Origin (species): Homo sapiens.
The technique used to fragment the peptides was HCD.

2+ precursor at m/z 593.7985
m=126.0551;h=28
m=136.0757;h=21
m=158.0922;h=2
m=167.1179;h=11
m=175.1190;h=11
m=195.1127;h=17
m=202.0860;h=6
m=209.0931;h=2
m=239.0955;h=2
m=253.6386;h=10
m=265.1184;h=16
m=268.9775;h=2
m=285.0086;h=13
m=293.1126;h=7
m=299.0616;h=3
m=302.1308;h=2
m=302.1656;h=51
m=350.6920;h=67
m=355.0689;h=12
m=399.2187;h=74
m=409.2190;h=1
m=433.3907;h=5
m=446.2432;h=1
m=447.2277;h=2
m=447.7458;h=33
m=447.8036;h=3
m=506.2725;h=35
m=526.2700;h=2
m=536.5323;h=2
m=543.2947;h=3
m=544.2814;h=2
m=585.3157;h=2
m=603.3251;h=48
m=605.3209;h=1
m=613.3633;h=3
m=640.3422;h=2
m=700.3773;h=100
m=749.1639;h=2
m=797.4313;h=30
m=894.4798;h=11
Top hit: YEPPPPPAYR (very high, 99%)
Elemental formula: C57H79N13O15
Calculated monoisotopic mass: 1185.5819 Da
Precursor error: +0.5 ppm
Matched intensity: 83%
Peak assignments: imm. Y = 136.0757, y1-NH3+ = 158.0922, int(PP-CO) = 167.1179, y1+ = 175.1190, int(PP) = 195.1127, a2+ = 265.1184, b2+ = 293.1126, y5++ = 302.1656, y6++ = 350.6920, y7++ = 399.2187, y3+ = 409.2190, y8++ = 447.7458, y4+ = 506.2725, y5+ = 603.3251, y6+ = 700.3773, y7+ = 797.4313, y8+ = 894.4798